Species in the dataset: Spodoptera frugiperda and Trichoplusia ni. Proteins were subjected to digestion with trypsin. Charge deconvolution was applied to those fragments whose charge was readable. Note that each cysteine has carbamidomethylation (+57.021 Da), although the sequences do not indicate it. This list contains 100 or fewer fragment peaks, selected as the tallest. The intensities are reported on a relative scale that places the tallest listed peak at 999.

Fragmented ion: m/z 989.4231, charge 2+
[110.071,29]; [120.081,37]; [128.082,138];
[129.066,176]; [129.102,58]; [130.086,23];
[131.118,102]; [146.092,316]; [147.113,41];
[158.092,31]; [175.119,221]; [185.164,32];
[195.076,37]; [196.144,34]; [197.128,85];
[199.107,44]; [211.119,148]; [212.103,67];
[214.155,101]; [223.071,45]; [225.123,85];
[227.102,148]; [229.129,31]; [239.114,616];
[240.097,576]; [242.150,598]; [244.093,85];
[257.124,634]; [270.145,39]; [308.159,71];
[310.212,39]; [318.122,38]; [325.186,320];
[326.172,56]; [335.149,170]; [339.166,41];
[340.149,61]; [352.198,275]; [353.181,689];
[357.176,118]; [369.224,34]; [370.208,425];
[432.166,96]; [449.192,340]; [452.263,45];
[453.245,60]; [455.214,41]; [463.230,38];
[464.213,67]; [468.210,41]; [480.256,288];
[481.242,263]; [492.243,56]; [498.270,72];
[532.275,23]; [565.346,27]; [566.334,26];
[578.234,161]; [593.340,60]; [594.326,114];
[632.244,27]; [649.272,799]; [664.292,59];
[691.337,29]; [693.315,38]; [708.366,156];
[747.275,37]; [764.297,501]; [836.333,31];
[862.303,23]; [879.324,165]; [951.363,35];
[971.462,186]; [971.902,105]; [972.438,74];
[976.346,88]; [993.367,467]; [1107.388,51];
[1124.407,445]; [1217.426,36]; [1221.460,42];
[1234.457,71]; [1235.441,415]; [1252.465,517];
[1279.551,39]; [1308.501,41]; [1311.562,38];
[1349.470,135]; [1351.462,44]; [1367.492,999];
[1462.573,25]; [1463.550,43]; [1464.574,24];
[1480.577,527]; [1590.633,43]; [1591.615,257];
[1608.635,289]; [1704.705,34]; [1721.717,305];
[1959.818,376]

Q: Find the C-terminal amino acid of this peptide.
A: R = arginine.

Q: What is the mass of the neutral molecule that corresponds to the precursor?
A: Take the m/z, subtract 1.00728, multiply what remains by 2, and you get 1976.832 Da.

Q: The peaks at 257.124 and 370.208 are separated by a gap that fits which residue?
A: The two peaks differ by 113.084; this matches leucine or isoleucine (L/I), residue mass 113.084.

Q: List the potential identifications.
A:
#1 QQIQIDQMNDDAENCR: 0.99

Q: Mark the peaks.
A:
- 158.092: y_1-NH3
- 175.119: y_1
- 214.155: internal QI-CO
- 229.129: a_2
- 239.114: b_2-H2O
- 240.097: b_2-NH3
- 242.150: internal QI
- 244.093: internal DQ
- 257.124: b_2
- 318.122: y_2-NH3
- 335.149: y_2
- 352.198: b_3-H2O
- 353.181: b_3-NH3
- 357.176: internal QID
- 370.208: b_3
- 432.166: y_3-NH3
- 449.192: y_3
- 480.256: b_4-H2O
- 481.242: b_4-NH3
- 498.270: b_4
- 578.234: y_4
- 593.340: b_5-H2O
- 594.326: b_5-NH3
- 632.244: y_5-NH3
- 649.272: y_5
- 708.366: b_6-H2O
- 747.275: y_6-NH3
- 764.297: y_6
- 862.303: y_7-NH3
- 879.324: y_7
- 976.346: y_8-NH3
- 993.367: y_8
- 1107.388: y_9-NH3
- 1124.407: y_9
- 1234.457: y_10-H2O
- 1235.441: y_10-NH3
- 1252.465: y_10
- 1311.562: b_11-H2O
- 1349.470: y_11-H2O
- 1367.492: y_11
- 1462.573: y_12-H2O
- 1463.550: y_12-NH3
- 1480.577: y_12
- 1590.633: y_13-H2O
- 1591.615: y_13-NH3
- 1608.635: y_13
- 1704.705: y_14-NH3
- 1721.717: y_14